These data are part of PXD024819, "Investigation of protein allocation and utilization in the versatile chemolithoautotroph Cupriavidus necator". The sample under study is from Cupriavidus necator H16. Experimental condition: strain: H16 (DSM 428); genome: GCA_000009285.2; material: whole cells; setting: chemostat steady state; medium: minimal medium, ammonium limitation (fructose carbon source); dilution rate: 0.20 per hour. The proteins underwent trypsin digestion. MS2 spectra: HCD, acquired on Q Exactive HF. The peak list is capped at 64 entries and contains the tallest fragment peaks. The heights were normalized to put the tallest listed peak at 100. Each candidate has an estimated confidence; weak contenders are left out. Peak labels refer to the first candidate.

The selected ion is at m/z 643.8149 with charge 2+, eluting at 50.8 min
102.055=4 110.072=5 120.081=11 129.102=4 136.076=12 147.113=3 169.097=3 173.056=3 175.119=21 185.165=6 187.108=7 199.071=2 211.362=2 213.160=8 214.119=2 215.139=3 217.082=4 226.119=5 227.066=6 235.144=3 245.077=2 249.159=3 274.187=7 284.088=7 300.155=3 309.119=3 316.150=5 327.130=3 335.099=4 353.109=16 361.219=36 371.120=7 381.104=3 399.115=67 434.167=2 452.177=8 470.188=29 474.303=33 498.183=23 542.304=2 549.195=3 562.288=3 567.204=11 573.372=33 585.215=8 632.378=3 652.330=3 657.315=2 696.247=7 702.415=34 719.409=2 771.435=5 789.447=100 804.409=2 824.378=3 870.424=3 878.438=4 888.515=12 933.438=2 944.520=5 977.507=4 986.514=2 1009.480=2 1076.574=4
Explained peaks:
175.119 → y1 +R
274.187 → y2 +V
361.219 → y3 +S
474.303 → y4 +L
573.372 → y5 +V
702.415 → y6 +E
789.447 → y7 +S
888.515 → y8 +V
227.066 → b2 +[Gln->pyro-Glu]-QD
284.088 → b3 +G
399.115 → b4 +D
498.183 → b5 +V
585.215 → b6 +S
771.435 → y7-H2O
986.514 → y9-NH3
381.104 → b4-H2O
567.204 → b6-H2O
696.247 → b7-H2O
199.071 → a2
371.120 → a4
470.188 → a5
169.097 → internal VS-H2O
173.056 → internal DG
185.165 → internal VL-CO
187.108 → internal VS
213.160 → internal VL
217.082 → internal SE
316.150 → internal VSE
102.055 → immonium E
Best hit: [Gln->pyro-Glu]-QDGDVSEVLSVR
Probability correct: 99%
Alternatives: none close
Modifications: cyclisation to pyroglutamate on the N-terminus
Elemental formula: C53H87N15O22
Theoretical neutral mass: 1285.6150 Da
Explained intensity: 77%
Bonds covered: 10 of 11
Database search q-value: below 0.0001
From protein: Sulfate adenylyltransferase subunit 2 (cysD, Q0K7E9)
Protein positions: 252-263
Organism: Cupriavidus necator
Neutral mass: 1285.615 Da
Apparently also in the isolation window: VNPGHFFALPQSPQIFK [z=3] - y1 147.113, b2 214.119, y5 632.378, y6 719.409, b8 870.424, y8 944.520